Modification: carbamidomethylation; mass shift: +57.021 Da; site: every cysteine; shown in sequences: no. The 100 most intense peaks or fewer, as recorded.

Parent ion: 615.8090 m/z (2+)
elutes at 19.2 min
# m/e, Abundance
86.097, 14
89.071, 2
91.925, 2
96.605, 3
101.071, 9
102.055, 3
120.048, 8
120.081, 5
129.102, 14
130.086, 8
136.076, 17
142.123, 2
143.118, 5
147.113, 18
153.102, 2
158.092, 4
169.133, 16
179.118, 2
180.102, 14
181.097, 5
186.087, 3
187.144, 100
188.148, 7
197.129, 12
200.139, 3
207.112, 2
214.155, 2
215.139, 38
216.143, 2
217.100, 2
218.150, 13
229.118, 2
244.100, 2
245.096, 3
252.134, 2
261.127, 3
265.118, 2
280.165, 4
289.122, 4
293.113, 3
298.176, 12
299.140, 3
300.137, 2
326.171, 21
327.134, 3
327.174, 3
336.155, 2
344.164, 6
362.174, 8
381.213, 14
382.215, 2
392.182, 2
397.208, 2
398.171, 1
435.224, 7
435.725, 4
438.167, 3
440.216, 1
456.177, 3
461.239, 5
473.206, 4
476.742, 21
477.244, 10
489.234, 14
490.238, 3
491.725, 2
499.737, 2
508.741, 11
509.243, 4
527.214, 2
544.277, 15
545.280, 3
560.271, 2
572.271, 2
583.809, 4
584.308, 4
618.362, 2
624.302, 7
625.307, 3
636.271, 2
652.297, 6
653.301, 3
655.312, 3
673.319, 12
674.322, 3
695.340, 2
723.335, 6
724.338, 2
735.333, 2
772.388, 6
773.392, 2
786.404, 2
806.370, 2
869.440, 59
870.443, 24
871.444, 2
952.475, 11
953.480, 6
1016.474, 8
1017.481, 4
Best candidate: TLM(+15.99)PVEYYAK 0.99
Molecular formula: C57H87N11O17S
Calculated monoisotopic mass: 1229.6002 Da
Precursor error: +2.6 ppm
Intensity explained: 82%
Bond coverage: 8 of 9
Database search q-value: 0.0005
From protein: Uracil phosphoribosyltransferase (upp, B5Y8G7)
Position in protein: 105-114
Organism: Coprothermobacter proteolyticus
Neutral mass: 1229.603 Da
Order not fixed by the main ion series: T1-L2
Fragment assignments: y1 = 147.11 | y2 = 218.15 | y3 = 381.21 | y4 = 544.28 | y5 = 673.32 | y6 = 772.39 | y7 = 869.44 | y7++ = 435.22 | y8 = 1016.47 | y8++ = 508.74 | b2 = 215.14 | b3 = 362.17 | y1-H2O = 129.10 | y1-NH3 = 130.09 | y2-H2O = 200.14 | y5-H2O = 655.31 | y8-CH4SO = 952.48 | y8-CH4SO++ = 476.74 | y8-H2O++ = 499.74 | b2-H2O = 197.13 | b3-CH4SO = 298.18 | b3-H2O = 344.16 | b7-CH4SO = 786.40 | a2 = 187.14 | precursor-CH4SO++ = 583.81 | internal M(+15.99)P-CO = 217.10 | internal VE = 229.12 | internal M(+15.99)P = 245.10 | internal LM(+15.99) = 261.13 | internal EY-CO = 265.12 | internal EY = 293.11 | internal YY-CO = 299.14 | internal PVE = 326.17 | internal YY = 327.13 | internal VEY = 392.18 | internal YYA = 398.17 | internal EYY-H2O = 438.17 | internal EYY = 456.18 | internal M(+15.99)PVE = 473.21 | internal PVEY = 489.23 | internal EYYA = 527.21 | internal PVEYY = 652.30 | internal PVEYYA = 723.34 | immonium L/I = 86.10 | immonium E = 102.06 | immonium Y = 136.08 | a2 M+1 = 188.15 | b2 M+1 = 216.14 | internal PVE M+1 = 327.17 | y3 M+1 = 382.22 | y7++ M+1 = 435.73 | y8-CH4SO++ M+1 = 477.24 | internal PVEY M+1 = 490.24 | y8++ M+1 = 509.24 | y4 M+1 = 545.28 | precursor-CH4SO++ M+1 = 584.31 | internal PVEYY M+1 = 653.30 | y5 M+1 = 674.32 | internal PVEYYA M+1 = 724.34 | y6 M+1 = 773.39 | y7 M+1 = 870.44 | y7 M+2 = 871.44 | y8-CH4SO M+1 = 953.48 | y8 M+1 = 1017.48

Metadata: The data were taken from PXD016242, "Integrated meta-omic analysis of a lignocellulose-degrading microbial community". Recorded for this sample: organism: SEM1b microbial consortium (Ruminiclostridium thermocellum, Coprothermobacter proteolyticus, Methanothermobacter thermautotrophicus and others); material: cells from culture; medium: spruce cellulose medium; time: 13 h. The digest was prepared with trypsin. The measurements used Q Exactive as the mass spectrometer and HCD for fragmentation.